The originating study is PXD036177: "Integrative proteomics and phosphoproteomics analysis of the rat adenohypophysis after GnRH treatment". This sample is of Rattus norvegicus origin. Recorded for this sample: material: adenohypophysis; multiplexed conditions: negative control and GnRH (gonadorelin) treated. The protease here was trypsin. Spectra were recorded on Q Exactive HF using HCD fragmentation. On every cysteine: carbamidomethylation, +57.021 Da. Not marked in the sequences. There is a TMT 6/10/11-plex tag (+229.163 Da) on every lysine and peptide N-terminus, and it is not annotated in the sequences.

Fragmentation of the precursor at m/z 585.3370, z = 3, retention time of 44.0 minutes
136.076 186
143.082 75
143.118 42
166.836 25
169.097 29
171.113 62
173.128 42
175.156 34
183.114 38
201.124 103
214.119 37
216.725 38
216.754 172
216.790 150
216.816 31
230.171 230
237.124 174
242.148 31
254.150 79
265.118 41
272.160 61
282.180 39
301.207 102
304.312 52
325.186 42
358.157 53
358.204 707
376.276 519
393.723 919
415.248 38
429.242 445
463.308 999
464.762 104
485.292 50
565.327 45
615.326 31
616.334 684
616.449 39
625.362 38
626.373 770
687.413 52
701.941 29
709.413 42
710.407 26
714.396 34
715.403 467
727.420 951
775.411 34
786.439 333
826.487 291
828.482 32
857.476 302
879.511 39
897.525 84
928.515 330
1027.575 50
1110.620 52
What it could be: {"APSMVAAAVTYSK": "99%"}
Elemental formula: C73[13C]8H134N16[15N]2O22S
Calculated mass: 1752.9850 Da
Precursor mass error: +2.4 ppm
Share of listed intensity explained: 69%
Bonds covered: 11 of 12
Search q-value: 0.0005
Taxon: Rattus norvegicus
Identified fragments: 136.08 immonium Y, 143.08 int. AA, 143.12 int. VA-CO, 171.11 int. VA, 173.13 int. VT-CO, 183.11 int. VT-H2O, 201.12 int. VT, 214.12 int. AAA, 230.17 whole tag, 237.12 int. TY-CO, 242.15 int. VAA, 254.15 int. AVT-H2O, 265.12 int. TY, 272.16 int. AVT, 301.21 b(1), 376.28 y(1), 463.31 y(2), 485.29 b(3), 616.33 b(4), 626.37 y(3), 709.41 y(4)-H2O, 715.40 b(5), 727.42 y(4), 786.44 b(6), 826.49 y(5), 857.48 b(7), 879.51 y(6)-H2O, 897.53 y(6), 928.52 b(8), 1027.58 b(9), 1110.62 b(10)-H2O